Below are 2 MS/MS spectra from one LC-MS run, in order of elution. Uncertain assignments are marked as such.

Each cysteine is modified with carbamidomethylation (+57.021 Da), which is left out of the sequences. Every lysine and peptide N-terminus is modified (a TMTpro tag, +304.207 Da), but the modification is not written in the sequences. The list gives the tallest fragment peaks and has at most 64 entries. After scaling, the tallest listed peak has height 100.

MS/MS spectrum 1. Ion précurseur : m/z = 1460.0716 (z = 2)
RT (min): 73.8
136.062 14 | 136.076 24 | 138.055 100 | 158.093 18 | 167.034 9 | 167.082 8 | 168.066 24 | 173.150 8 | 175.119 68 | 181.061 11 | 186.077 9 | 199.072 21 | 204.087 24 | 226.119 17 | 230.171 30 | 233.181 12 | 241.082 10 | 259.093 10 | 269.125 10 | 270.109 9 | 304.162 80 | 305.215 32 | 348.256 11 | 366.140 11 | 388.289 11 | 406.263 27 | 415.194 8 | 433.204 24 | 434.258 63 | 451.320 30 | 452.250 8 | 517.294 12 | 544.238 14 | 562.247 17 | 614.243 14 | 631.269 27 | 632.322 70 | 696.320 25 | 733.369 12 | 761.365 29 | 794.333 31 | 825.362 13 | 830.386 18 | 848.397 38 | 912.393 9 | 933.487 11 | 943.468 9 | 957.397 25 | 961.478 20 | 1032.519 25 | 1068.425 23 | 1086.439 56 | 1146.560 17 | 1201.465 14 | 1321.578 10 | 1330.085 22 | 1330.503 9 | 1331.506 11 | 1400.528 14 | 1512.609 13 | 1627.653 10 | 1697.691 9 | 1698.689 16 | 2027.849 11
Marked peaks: no ion series assigned
Top hit: unassigned

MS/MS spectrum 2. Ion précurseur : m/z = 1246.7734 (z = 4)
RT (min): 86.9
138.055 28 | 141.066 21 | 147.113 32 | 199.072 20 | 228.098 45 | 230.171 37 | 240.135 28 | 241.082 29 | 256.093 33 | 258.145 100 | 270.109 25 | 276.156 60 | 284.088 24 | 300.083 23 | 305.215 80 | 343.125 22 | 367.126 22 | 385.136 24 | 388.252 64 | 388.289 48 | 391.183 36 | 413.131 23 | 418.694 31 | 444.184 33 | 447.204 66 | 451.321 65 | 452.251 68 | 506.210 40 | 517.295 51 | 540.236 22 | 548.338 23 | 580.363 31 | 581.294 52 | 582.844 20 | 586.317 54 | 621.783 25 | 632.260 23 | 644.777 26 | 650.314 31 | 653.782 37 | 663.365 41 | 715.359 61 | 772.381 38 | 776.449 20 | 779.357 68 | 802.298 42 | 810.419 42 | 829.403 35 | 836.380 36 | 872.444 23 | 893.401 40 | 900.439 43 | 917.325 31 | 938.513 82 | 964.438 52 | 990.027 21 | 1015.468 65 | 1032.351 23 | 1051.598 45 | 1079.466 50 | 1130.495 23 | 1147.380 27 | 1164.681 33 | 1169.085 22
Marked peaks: no ion series assigned
Top hit: not identified

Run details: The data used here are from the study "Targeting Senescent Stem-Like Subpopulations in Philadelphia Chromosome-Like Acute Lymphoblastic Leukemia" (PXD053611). The sample was prepared from Mus musculus. Cells were lysed, digested, desalted and labelled with TMT16, then pooled. The pool was separated by high-pH HPLC into 40 fractions concatenated to 20. Phosphopeptides were enriched with TiO2 and analysed on a Q Exactive HF. Recorded for this sample: run type: fraction series; material: leukemia cells from xenograft; health: CRLF2-rearranged Ph-like B-cell acute lymphoblastic leukemia; treatment: ruxolitinib in vivo; extract: TiO2 phosphopeptide enrichment; mixed channels: ruxolitinib 0, 3, 7, 28, 56 days in two xenograft models; fraction: 3. The sample was digested using trypsin. The instrument in this experiment was Q Exactive HF; ions were fragmented by HCD.